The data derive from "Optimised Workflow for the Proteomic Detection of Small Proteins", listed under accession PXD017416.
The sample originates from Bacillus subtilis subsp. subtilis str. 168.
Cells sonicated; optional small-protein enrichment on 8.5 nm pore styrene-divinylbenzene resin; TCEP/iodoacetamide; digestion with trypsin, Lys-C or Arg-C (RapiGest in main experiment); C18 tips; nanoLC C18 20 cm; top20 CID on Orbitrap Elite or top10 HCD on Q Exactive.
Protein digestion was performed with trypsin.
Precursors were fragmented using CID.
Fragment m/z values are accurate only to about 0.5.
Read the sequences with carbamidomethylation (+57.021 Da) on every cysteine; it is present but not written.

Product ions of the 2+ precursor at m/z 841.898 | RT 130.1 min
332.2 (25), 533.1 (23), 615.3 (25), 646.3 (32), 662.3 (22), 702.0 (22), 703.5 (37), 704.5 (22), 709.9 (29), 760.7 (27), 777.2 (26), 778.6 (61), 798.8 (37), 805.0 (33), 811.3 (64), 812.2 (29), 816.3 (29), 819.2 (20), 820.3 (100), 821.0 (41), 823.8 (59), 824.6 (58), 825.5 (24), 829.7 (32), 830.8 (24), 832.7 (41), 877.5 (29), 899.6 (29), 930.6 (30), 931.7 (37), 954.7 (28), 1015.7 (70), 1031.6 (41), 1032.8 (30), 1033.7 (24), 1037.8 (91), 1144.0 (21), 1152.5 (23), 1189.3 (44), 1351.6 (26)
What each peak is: {"y3": 332.2, "y6": 615.3, "y7": 778.6, "y8": 877.5, "y9": 1037.8, "b4": 533.1, "b5": 646.3, "b11": 1351.6, "parent-H2O(2+)": 832.7}
Peptide candidates:
  [Carbamyl]-DQDMICVYVAIGQK (25%)